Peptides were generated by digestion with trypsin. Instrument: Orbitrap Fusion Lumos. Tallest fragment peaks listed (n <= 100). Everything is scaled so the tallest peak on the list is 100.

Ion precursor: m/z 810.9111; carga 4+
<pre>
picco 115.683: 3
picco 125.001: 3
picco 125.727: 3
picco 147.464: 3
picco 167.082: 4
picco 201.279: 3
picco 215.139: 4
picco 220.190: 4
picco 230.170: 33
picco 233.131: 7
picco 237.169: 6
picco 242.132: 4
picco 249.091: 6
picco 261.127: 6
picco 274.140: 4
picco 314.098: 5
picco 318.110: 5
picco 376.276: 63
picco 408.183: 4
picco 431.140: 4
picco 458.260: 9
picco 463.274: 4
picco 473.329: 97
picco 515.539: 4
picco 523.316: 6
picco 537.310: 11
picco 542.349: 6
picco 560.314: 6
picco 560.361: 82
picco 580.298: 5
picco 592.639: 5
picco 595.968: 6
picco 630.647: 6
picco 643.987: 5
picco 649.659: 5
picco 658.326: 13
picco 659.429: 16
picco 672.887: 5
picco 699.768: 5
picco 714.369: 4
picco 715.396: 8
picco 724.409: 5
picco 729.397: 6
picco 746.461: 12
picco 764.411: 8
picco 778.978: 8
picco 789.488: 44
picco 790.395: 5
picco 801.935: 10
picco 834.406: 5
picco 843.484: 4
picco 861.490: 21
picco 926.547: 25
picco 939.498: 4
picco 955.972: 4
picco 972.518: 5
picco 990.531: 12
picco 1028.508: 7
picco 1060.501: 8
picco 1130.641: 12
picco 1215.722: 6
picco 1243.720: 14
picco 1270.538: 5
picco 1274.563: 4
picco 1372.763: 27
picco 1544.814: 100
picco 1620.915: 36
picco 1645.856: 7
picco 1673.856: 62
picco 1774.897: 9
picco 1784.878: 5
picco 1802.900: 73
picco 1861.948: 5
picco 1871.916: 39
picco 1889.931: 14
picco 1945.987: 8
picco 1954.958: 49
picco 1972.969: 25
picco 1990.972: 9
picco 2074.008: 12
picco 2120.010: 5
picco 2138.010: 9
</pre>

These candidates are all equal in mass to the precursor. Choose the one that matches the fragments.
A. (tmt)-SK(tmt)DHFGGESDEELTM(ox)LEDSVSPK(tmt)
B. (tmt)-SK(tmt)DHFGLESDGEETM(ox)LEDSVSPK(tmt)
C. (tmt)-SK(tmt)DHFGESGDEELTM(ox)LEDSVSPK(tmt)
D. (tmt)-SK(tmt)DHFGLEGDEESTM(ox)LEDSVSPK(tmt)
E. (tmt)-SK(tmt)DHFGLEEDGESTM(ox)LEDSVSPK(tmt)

D
Compare the matched b and y ions: 16 for A, 19 for B, 16 for C, 23 for D and 21 for E.

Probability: 0.99
Peaks accounted for:
230.17 cleaved tag
233.13 internal-M(ox)L-CO
237.17 y2++
249.09 internal-TM(ox)
261.13 internal-M(ox)L
274.14 internal-SVS
376.28 y1
431.14 internal-EGDE
458.26 b8+++
473.33 y2
537.31 b5++
542.35 y3-H2O
560.36 y3
630.65 b13+++
659.43 y4
715.40 b9++
746.46 y5
789.49 b3
843.48 y6-H2O
861.49 y6
926.55 b4
972.52 y7-H2O
990.53 y7
1060.50 b15-H2O++
1130.64 b6
1215.72 a7
1243.72 b7
1372.76 b8
1544.81 b10
1645.86 a11
1673.86 b11
1774.90 a12
1784.88 b12-H2O
1802.90 b12
1871.92 b13-H2O
1889.93 b13
1972.97 b14-H2O
1990.97 b14
2074.01 b15-CH4SO
2120.01 b15-H2O
2138.01 b15